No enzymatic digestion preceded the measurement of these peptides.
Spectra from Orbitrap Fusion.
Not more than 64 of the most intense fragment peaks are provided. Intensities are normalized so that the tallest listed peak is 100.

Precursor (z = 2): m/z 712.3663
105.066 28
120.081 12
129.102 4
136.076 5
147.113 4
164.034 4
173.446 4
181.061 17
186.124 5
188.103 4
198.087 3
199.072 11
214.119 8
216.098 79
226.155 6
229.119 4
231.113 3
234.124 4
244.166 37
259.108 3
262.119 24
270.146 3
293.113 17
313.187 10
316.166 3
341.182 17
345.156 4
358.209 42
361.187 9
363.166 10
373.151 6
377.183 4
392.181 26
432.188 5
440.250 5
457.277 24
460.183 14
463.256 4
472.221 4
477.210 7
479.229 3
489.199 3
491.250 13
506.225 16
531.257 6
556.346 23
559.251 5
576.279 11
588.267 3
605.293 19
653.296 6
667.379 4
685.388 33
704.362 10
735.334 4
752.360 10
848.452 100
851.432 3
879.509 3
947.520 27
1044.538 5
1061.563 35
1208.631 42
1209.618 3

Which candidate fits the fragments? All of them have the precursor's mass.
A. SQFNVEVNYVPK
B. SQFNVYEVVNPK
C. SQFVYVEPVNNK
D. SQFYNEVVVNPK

Option B, SQFNVYEVVNPK.

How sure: 99%
Fragment matches:
- 848.452: y(7)
- 216.098: b(2)
- 1208.631: y(10)
- 358.209: y(3)
- 244.166: y(2)
- 1061.563: y(9)
- 685.388: y(6)
- 947.520: y(8)
- 392.181: internal-VYE
- 457.277: y(4)
- 262.119: internal-FN
- 556.346: y(5)
- 341.182: y(3)-NH3
- 293.113: internal-YE
- 506.225: internal-NVYE
- 460.183: b(4)-NH3
- 491.250: internal-VYEV
- 120.081: Imm-F
- 576.279: b(5)
- 199.072: b(2)-NH3
- 363.166: b(3)
- 313.187: internal-VVN
- 361.187: internal-FNV
- 214.119: internal-NV
- 477.210: b(4)
- 226.155: y(2)-H2O
- 559.251: b(5)-NH3
- 440.250: y(4)-NH3
- 136.076: Imm-Y
- 186.124: internal-NV-CO
- 1044.538: y(9)-NH3
- 377.183: internal-NVY
- 147.113: y(1)
- 667.379: y(6)-H2O
- 188.103: a(2)
- 345.156: b(3)-H2O
- 129.102: y(1)-H2O
- 234.124: internal-FN-CO
- 229.119: internal-EV
- 198.087: b(2)-H2O